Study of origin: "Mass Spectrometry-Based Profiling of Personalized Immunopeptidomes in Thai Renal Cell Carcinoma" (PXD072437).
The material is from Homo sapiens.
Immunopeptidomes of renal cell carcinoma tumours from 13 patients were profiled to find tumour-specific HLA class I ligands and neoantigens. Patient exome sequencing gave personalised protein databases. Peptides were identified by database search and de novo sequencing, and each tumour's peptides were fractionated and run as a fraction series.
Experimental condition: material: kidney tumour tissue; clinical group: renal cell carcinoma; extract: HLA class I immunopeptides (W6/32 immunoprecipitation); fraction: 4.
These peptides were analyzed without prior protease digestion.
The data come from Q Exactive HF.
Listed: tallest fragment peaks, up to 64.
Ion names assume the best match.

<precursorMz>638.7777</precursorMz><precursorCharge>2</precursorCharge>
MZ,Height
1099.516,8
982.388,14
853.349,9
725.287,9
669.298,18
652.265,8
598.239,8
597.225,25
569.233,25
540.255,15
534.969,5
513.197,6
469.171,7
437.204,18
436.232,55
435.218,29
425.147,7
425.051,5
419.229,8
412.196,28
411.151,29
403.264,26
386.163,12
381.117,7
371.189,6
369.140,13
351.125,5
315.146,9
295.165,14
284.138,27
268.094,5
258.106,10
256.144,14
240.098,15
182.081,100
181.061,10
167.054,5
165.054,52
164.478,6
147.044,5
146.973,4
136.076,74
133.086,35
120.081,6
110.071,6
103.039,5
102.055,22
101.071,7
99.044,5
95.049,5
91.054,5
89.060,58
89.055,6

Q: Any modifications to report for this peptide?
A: Yes: cyclisation to pyroglutamate on the N-terminus.

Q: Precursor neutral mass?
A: Take the m/z, subtract 1.00728, multiply what remains by 2, and you get 1275.541 Da.

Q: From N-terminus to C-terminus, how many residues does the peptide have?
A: It contains 10 residues.

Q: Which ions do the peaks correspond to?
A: y1 +Y (182.08) | y2 +L (295.17) | b4 (411.15) | b5 +W (597.23) | b6 +Q (725.29) | b7 +Q (853.35) | b8 +E (982.39) | b2-H2O (181.06) | a5 (569.23) | internal QEL (371.19) | internal QQE (386.16) | internal PWQ (412.20) | internal PWQQ (540.26) | internal PWQQE (669.30) | imm Q (101.07) | imm E (102.06) | imm Y (136.08)

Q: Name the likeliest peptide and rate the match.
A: (-17.03)-QSDPWQQELY, 99%

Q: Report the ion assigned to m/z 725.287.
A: At m/z 725.287 the ion is b6, which denotes the first 6 residues (QSDPWQ), charge 1+.

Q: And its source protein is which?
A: Very long-chain specific acyl-CoA dehydrogenase, mitochondrial (ACADVL, P49748), residues 622 to 631.